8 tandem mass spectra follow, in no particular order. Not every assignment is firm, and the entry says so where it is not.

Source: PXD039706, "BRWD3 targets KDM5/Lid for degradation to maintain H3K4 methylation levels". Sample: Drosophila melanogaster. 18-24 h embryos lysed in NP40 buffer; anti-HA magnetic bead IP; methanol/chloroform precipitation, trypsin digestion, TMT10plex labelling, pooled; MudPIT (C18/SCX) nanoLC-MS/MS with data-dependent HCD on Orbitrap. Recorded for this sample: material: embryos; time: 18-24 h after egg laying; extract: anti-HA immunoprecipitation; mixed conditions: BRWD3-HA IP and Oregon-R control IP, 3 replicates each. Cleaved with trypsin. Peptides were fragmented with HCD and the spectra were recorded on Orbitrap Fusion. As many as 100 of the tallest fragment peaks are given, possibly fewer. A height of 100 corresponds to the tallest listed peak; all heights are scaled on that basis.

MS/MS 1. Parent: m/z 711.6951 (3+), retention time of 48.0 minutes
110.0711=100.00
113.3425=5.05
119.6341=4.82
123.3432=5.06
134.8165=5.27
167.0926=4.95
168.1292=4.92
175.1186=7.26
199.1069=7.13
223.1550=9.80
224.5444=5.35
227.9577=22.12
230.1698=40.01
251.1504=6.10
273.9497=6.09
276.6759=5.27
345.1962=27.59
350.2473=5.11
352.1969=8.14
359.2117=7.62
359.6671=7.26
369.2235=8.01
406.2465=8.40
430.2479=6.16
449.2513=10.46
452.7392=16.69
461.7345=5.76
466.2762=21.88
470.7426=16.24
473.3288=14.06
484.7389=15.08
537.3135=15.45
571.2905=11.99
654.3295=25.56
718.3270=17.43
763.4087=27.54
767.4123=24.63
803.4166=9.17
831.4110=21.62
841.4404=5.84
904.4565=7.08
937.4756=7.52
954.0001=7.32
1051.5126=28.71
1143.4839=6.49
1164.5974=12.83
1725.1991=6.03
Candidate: (+229.16)-DPEM(+15.99)IHINSSPEAPPPR at M+1 (very high, 99%)
Modified residues: a TMT 6/10/11-plex tag on the N-terminus and oxidation on M4
Share of listed intensity explained: 70%
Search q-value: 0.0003
Identified fragments: 175.1186 = y1, 369.2235 = y3, 466.2762 = y4, 537.3135 = y5, 763.4087 = y7, 937.4756 = y9, 1051.5126 = y10, 1164.5974 = y11, 345.1962 = b1, 571.2905 = b3, 718.3270 = b4, 831.4110 = b5, 484.7389 = b6^2+, 352.1969 = y3-NH3, 449.2513 = y4-NH3, 654.3295 = b4-CH4SO, 767.4123 = b5-CH4SO, 803.4166 = a5, 223.1550 = internal IH-CO, 251.1504 = internal IH, 110.0711 = H immonium, 230.1698 = cleaved tag

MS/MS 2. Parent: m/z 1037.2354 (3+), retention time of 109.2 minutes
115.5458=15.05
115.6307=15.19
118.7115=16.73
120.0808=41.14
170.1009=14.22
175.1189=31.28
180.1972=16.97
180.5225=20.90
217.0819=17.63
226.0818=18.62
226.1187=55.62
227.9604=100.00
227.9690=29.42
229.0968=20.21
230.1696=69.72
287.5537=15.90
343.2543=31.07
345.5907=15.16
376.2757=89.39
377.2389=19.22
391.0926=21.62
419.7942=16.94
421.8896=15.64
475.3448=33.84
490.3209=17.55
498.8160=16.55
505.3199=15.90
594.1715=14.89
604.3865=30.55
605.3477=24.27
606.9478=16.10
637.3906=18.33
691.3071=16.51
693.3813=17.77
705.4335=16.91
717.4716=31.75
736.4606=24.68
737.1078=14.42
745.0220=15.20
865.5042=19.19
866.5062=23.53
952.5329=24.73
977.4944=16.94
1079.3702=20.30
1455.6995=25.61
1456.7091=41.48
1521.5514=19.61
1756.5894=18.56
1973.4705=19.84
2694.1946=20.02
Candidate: (+229.16)-LFFVESIC(+57.02)DDPQIIEQNILEVK(+229.16) at M+2 (high, 95%)
Modified residues: a TMT 6/10/11-plex tag on the N-terminus, carbamidomethylation on C8 and a TMT 6/10/11-plex tag on K22
Share of listed intensity explained: 44%
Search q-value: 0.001
Identified fragments: 376.2757 = y1, 475.3448 = y2, 604.3865 = y3, 717.4716 = y4, 343.2543 = b1, 490.3209 = b2, 637.3906 = b3, 736.4606 = b4, 865.5042 = b5, 952.5329 = b6, 1455.6995 = b10, 705.4335 = y10-H2O^2+, 391.0926 = internal C(+57.02)DD, 120.0808 = F immonium, 230.1696 = cleaved tag, 866.5062 = b5 isotope, 1456.7091 = b10 isotope

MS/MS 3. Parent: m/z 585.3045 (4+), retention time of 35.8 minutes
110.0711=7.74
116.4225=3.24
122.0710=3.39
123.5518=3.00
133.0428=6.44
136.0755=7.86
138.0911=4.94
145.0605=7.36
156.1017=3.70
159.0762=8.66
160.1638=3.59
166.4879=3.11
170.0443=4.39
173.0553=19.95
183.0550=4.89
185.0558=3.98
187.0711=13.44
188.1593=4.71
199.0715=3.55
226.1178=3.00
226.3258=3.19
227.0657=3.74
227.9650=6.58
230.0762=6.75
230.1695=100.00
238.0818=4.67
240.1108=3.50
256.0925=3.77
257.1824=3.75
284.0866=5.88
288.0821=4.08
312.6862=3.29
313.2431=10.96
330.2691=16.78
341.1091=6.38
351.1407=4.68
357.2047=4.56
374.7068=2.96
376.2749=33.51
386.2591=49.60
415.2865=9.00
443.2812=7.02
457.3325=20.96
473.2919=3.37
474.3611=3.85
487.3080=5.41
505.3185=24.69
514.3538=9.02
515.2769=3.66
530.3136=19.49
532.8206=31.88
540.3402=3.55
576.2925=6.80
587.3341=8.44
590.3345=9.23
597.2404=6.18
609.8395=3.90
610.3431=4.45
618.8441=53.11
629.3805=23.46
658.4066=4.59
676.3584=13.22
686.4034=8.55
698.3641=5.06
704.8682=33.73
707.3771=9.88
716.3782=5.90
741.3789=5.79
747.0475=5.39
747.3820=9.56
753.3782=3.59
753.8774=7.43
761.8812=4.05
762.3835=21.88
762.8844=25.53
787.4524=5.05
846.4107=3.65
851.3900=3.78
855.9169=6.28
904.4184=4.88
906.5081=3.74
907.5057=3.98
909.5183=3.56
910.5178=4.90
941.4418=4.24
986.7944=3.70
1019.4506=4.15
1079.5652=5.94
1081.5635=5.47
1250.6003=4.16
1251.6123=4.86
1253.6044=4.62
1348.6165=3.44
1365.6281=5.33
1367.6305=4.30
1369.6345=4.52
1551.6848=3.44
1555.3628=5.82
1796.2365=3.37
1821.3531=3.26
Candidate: VK(+229.16)GDGEDGDGDK(+229.16)SDEK(+229.16) (very high, 99%)
Modified residues: a TMT 6/10/11-plex tag on K2, a TMT 6/10/11-plex tag on K12 and a TMT 6/10/11-plex tag on K16
Share of listed intensity explained: 54%
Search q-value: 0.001
From protein: Ciz1 zinc finger protein, isoform A (Ciz1, Q9VT61)
Protein positions: 388-403
Identified fragments: 376.2749 = y1, 505.3185 = y2, 707.3771 = y4, 532.8206 = y5^2+, 590.3345 = y6^2+, 618.8441 = y7^2+, 676.3584 = y8^2+, 704.8682 = y9^2+, 762.3835 = y10^2+, 941.4418 = y14^2+, 747.0475 = y15^3+, 457.3325 = b2, 514.3538 = b3, 629.3805 = b4, 686.4034 = b5, 487.3080 = y2-H2O, 609.8395 = y7-H2O^2+, 753.3782 = y10-H2O^2+, 846.4107 = y12-H2O^2+, 904.4184 = y13-NH3^2+, 658.4066 = a5, 230.0762 = internal GDG, 288.0821 = internal DGD, 530.3136 = internal K(+229.16)GD, 587.3341 = internal K(+229.16)GDG, 230.1695 = cleaved tag, 610.3431 = y7-H2O^2+ isotope, 747.3820 = y15^3+ isotope, 762.8844 = y10^2+ isotope

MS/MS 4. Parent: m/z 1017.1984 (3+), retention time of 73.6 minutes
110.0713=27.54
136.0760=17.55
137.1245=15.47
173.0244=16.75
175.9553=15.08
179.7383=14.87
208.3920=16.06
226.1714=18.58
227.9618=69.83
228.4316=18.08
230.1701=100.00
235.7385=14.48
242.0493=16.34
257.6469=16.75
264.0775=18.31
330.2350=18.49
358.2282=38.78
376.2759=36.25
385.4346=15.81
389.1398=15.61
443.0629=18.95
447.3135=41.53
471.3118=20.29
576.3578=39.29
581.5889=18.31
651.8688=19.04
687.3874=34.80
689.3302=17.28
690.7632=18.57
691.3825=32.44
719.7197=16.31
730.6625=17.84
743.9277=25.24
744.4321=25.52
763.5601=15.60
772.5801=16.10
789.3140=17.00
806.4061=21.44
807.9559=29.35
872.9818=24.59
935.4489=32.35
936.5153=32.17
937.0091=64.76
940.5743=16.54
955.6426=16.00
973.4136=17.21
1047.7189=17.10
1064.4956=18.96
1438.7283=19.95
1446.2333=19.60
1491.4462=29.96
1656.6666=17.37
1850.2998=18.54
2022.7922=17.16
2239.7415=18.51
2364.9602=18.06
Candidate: (+229.16)-QIESEK(+229.16)EALQEQLEEDDEAK(+229.16) at M+1 (high, 95%)
Modified residues: a TMT 6/10/11-plex tag on the N-terminus, a TMT 6/10/11-plex tag on K6 and a TMT 6/10/11-plex tag on K20
Share of listed intensity explained: 46%
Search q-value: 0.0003
Identified fragments: 376.2759 = y1, 447.3135 = y2, 576.3578 = y3, 691.3825 = y4, 806.4061 = y5, 935.4489 = y6, 1064.4956 = y7, 358.2282 = b1, 471.3118 = b2, 687.3874 = b4, 651.8688 = b7^2+, 743.9277 = b9^2+, 807.9559 = b10^2+, 936.5153 = b12^2+, 330.2350 = a1, 230.1701 = cleaved tag, 744.4321 = b9^2+ isotope, 937.0091 = b12^2+ isotope

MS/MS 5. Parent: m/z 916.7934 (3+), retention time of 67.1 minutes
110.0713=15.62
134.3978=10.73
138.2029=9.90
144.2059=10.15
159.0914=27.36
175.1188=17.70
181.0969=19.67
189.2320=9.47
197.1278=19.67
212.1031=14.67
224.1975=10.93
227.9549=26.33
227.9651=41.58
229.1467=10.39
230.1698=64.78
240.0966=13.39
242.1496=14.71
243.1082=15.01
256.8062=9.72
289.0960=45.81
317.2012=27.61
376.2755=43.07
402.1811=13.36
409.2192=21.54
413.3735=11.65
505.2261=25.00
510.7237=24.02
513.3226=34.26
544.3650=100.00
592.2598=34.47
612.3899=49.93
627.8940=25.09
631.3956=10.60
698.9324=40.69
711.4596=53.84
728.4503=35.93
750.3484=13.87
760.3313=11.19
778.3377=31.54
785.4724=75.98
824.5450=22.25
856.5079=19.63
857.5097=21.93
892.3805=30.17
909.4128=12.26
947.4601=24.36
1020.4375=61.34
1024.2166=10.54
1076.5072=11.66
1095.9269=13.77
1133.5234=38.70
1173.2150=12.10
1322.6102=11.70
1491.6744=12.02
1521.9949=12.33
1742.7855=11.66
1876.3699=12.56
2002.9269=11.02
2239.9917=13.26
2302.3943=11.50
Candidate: (+229.16)-C(+57.02)DSWNQIC(+57.02)QLQQTAGPSPAK(+229.16) at M+1 (very high, 98%)
Modified residues: a TMT 6/10/11-plex tag on the N-terminus, carbamidomethylation on C1, carbamidomethylation on C8 and a TMT 6/10/11-plex tag on K20
Share of listed intensity explained: 45%
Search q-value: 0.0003
Identified fragments: 376.2755 = y1, 544.3650 = y3, 631.3956 = y4, 728.4503 = y5, 785.4724 = y6, 856.5079 = y7, 505.2261 = b2, 592.2598 = b3, 778.3377 = b4, 892.3805 = b5, 1020.4375 = b6, 1133.5234 = b7, 760.3313 = b4-H2O, 750.3484 = a4, 402.1811 = internal QIC(+57.02), 159.0914 = W immonium, 230.1698 = cleaved tag, 857.5097 = y7 isotope

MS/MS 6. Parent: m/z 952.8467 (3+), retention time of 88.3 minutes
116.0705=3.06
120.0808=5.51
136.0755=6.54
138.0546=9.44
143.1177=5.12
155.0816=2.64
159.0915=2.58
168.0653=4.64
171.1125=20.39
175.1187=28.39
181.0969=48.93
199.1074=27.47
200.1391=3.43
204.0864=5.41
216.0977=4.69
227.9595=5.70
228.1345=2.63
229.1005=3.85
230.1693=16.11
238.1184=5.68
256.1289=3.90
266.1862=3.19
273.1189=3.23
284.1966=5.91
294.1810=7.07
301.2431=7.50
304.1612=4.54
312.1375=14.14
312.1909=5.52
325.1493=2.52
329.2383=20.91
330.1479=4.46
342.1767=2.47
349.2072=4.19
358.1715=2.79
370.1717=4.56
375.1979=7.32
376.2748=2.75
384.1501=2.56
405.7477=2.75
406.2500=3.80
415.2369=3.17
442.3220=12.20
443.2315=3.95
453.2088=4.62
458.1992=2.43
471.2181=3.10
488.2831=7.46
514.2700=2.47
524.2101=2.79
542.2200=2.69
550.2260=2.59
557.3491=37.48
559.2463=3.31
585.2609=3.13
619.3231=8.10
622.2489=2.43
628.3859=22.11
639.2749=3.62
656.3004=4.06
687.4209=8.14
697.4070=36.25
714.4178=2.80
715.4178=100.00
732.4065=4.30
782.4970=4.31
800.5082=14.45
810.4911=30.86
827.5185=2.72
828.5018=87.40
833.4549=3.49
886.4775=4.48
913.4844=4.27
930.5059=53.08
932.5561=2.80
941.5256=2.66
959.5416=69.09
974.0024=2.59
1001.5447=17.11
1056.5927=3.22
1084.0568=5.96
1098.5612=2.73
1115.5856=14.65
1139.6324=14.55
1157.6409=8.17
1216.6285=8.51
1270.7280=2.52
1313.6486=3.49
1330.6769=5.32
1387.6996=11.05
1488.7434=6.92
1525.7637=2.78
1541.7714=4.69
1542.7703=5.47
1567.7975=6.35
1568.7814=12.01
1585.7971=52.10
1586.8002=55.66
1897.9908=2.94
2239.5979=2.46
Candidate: (+229.16)-VIDASIMPTIPTGNTNAPTLMLAER at M+1 (very high, 99%)
Modified residues: a TMT 6/10/11-plex tag on the N-terminus
Share of listed intensity explained: 86%
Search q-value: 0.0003
Identified fragments: 175.1187 = y1, 304.1612 = y2, 375.1979 = y3, 488.2831 = y4, 619.3231 = y5, 732.4065 = y6, 833.4549 = y7, 930.5059 = y8, 1001.5447 = y9, 1115.5856 = y10, 1216.6285 = y11, 1330.6769 = y12, 1387.6996 = y13, 1488.7434 = y14, 1585.7971 = y15, 329.2383 = b1, 442.3220 = b2, 557.3491 = b3, 628.3859 = b4, 715.4178 = b5, 828.5018 = b6, 959.5416 = b7, 1056.5927 = b8, 1157.6409 = b9, 1270.7280 = b10, 358.1715 = y3-NH3, 913.4844 = y8-NH3, 1098.5612 = y10-NH3, 1313.6486 = y12-NH3, 1567.7975 = y15-H2O, 1568.7814 = y15-NH3, 697.4070 = b5-H2O, 810.4911 = b6-H2O, 941.5256 = b7-H2O, 1139.6324 = b9-H2O, 301.2431 = a1, 687.4209 = a5, 800.5082 = a6, 171.1125 = internal PT-CO, 181.0969 = internal PT-H2O, 199.1074 = internal PT, 216.0977 = internal NT, 229.1005 = internal MP, 238.1184 = internal PTG-H2O, 256.1289 = internal PTG, 273.1189 = internal TGN, 294.1810 = internal PTI-H2O, 312.1375 = internal MPT-H2O, 312.1909 = internal PTI, 330.1479 = internal MPT, 370.1717 = internal PTGN, 443.2315 = internal IMPT, 471.2181 = internal PTGNT, 585.2609 = internal PTGNTN, 230.1693 = cleaved tag, 1586.8002 = y15 isotope

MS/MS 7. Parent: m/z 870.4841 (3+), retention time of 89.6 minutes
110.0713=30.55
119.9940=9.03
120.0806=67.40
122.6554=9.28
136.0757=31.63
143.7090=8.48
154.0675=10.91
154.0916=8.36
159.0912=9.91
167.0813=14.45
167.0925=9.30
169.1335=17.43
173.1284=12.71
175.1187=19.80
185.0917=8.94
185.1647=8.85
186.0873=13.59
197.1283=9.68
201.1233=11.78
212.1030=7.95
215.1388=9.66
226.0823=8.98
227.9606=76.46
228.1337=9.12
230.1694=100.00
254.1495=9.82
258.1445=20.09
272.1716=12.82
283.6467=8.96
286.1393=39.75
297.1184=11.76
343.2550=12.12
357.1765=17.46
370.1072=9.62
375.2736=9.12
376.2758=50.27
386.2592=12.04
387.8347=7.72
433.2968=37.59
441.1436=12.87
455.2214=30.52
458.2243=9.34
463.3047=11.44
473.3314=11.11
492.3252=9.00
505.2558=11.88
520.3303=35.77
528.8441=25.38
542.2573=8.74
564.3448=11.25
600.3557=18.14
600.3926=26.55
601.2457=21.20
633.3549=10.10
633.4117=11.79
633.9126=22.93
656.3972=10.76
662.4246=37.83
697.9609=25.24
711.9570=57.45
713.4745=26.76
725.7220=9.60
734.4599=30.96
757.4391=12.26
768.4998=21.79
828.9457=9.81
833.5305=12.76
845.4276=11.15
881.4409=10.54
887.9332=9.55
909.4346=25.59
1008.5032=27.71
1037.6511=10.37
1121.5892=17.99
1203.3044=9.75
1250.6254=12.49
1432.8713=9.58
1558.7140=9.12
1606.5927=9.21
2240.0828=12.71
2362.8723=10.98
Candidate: (+229.16)-FQQM(+15.99)EVLEGQNILVTISGK(+229.16) at M+1 (moderate, 75%); or (+229.16)-FQQM(+15.99)EVLEGQN(+0.98)ILVTISGK(+229.16) (very low, 20%)
Deamidation and a 13C precursor both add about 1 Da.
Identified fragments for the leading candidate: 376.2758 = y1, 433.2968 = y2, 520.3303 = y3, 633.4117 = y4, 734.4599 = y5, 833.5305 = y6, 633.3549 = b3, 909.4346 = b5, 1008.5032 = b6, 1121.5892 = b7, 1250.6254 = b8, 881.4409 = a5, 258.1445 = internal ISG, 120.0806 = F immonium, 230.1694 = cleaved tag

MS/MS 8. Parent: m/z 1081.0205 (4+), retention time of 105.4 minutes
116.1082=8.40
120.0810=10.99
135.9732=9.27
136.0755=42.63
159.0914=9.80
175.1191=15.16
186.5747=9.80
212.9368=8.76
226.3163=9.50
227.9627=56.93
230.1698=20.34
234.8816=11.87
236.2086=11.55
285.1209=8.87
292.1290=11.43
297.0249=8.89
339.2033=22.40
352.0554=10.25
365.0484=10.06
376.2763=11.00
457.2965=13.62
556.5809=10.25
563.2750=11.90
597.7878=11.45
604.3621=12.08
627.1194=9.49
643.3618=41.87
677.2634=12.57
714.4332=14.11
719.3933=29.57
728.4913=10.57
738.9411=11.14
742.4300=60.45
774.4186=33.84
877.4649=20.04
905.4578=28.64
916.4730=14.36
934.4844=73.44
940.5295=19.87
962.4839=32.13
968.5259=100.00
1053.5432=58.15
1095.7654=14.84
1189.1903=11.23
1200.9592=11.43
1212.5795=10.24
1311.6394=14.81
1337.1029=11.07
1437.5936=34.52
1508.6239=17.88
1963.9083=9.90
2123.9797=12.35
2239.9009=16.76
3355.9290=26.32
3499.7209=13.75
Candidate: (+229.16)-LTDSGAMGYSVIVSATASDAAPLQYLAPYSGC(+57.02)AMGEYFR at M+1 (low, 60%)
Identified fragments: 175.1191 = y1, 1437.5936 = y12, 1508.6239 = y13, 774.4186 = b6, 905.4578 = b7, 962.4839 = b8, 1212.5795 = b10, 1311.6394 = b11, 877.4649 = a7, 934.4844 = a8, 339.2033 = internal PLQ, 120.0810 = F immonium, 136.0755 = Y immonium, 230.1698 = cleaved tag